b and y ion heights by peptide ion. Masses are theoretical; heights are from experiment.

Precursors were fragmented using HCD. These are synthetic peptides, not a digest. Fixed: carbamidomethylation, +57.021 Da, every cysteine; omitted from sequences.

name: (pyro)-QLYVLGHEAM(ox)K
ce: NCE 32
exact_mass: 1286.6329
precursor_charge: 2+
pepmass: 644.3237
mz: [147.113, 225.123, 294.148, 316.147, 344.658, 365.185, 388.187, 401.200, 450.734, 487.255, 494.228, 532.266, 600.339, 631.287, 657.361, 688.308, 794.420, 801.392, 900.461, 923.462, 994.499, 1063.524, 1141.535]
intensity: [26, 4, 10, 5, 8, 15, 93, 26, 18, 54, 16, 12, 5, 19, 4, 100, 7, 79, 16, 12, 11, 3, 6]
assignment: ["y1", "b2", "y2", "y5++", "y6++", "y3", "b3", "y7++", "y8++", "b4", "y4", "y9++", "b5", "y5", "b6", "y6", "b7", "y7", "y8", "b8", "b9", "y9", "b10"]

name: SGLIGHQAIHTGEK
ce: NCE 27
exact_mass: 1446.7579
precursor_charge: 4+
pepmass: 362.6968
mz: [145.061, 147.113, 167.092, 217.616, 258.145, 276.155, 286.145, 333.177, 340.846, 342.687, 359.853, 378.206, 391.544, 397.547, 434.225, 435.242, 442.235, 454.249, 510.765, 539.275, 571.283, 586.812, 595.817, 684.367, 755.405, 883.463]
intensity: [22, 18, 11, 2, 14, 4, 15, 16, 21, 1, 38, 2, 13, 47, 45, 10, 1, 11, 41, 100, 31, 10, 42, 12, 26, 30]
assignment: ["b2", "y1", "y3++", "y4++", "b3", "y2", "y5++", "y3", "y9+++", "y6++", "y10+++", "y7++", "b12+++", "y11+++", "y4", "y12+++", "y8++", "y13+++", "y9++", "y10++", "y5", "b12++", "y11++", "y6", "y7", "y8"]

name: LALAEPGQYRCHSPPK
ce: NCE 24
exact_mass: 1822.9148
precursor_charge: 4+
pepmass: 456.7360
mz: [185.128, 244.166, 298.213, 341.218, 369.250, 428.250, 442.884, 485.898, 498.292, 509.577, 522.756, 547.272, 570.951, 586.785, 615.296, 663.822, 728.344, 763.862]
intensity: [50, 1, 3, 8, 2, 2, 27, 2, 1, 4, 2, 13, 3, 1, 5, 100, 35, 56]
assignment: ["b2", "y2", "b3", "y3", "b4", "y4", "y11+++", "y12+++", "b5", "y13+++", "y8++", "y14+++", "y15+++", "y9++", "y10++", "y11++", "y12++", "y13++"]

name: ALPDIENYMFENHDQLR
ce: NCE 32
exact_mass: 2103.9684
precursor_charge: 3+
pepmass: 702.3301
mz: [175.119, 185.128, 288.203, 334.677, 391.699, 416.262, 456.220, 529.754, 531.289, 595.275, 668.347, 676.806, 733.828, 782.390, 798.349, 854.891, 911.433, 912.404, 960.931, 1058.501, 1189.542, 1352.605, 1466.648, 1595.691]
intensity: [39, 43, 22, 19, 12, 58, 15, 27, 36, 28, 46, 36, 50, 62, 74, 65, 61, 100, 57, 77, 65, 15, 22, 8]
assignment: ["y1", "b2", "y2", "y5++", "y6++", "y3", "y7++", "y8++", "y4", "y9++", "y5", "y10++", "y11++", "y6", "y12++", "y13++", "y7", "y14++", "y15++", "y8", "y9", "y10", "y11", "y12"]

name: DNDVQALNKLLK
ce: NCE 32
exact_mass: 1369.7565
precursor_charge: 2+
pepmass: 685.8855
mz: [147.113, 230.077, 260.197, 345.104, 373.281, 444.173, 464.303, 501.376, 513.837, 571.351, 572.231, 615.419, 628.372, 643.268, 728.503, 756.352, 799.540, 870.395, 927.599, 998.490, 1026.667, 1111.574, 1141.694, 1224.658]
intensity: [18, 29, 14, 100, 7, 14, 4, 6, 8, 7, 4, 14, 5, 7, 18, 3, 41, 2, 40, 2, 11, 8, 6, 4]
assignment: ["y1", "b2", "y2", "b3", "y3", "b4", "y8++", "y4", "y9++", "y10++", "b5", "y5", "y11++", "b6", "y6", "b7", "y7", "b8", "y8", "b9", "y9", "b10", "y10", "b11"]

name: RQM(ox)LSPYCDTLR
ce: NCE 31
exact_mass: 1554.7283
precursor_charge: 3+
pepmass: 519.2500
mz: [175.119, 216.605, 273.147, 285.167, 288.203, 316.663, 332.658, 365.189, 389.251, 414.189, 432.202, 446.721, 462.716, 504.278, 506.232, 545.286, 632.318, 664.308, 827.372, 892.435, 924.424, 1011.456]
intensity: [12, 42, 6, 16, 4, 54, 6, 6, 24, 2, 58, 1, 46, 30, 2, 30, 67, 83, 36, 8, 100, 5]
assignment: ["y1", "b3++", "b4++", "b2", "y2", "b5++", "y5++", "b6++", "y3", "y6++", "b3", "b7++", "y7++", "y4", "y8++", "b4", "b5", "y5", "y6", "b7", "y7", "y8"]

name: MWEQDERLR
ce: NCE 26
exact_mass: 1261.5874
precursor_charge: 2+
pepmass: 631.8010
mz: [175.119, 318.127, 408.720, 573.347]
intensity: [50, 50, 50, 100]
assignment: ["y1", "b2", "y6++", "y4"]

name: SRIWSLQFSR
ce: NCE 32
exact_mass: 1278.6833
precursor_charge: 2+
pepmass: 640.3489
mz: [175.119, 244.140, 262.151, 357.224, 409.219, 537.278, 543.304, 596.833, 630.336, 650.362, 737.394, 743.420, 871.478, 923.473, 1018.547, 1036.557, 1105.579]
intensity: [58, 47, 11, 10, 19, 19, 17, 6, 12, 26, 78, 37, 56, 100, 22, 91, 20]
assignment: ["y1", "b2", "y2", "b3", "y3", "y4", "b4", "y9++", "b5", "y5", "y6", "b6", "b7", "y7", "b8", "y8", "b9"]

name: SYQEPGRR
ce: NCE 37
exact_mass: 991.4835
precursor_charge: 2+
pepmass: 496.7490
mz: [175.119, 243.151, 251.103, 371.701, 379.161, 453.233, 485.294, 614.337, 742.395, 818.379]
intensity: [100, 76, 29, 19, 20, 13, 49, 10, 15, 15]
assignment: ["y1", "y4++", "b2", "y6++", "b3", "y7++", "y4", "y5", "y6", "b7"]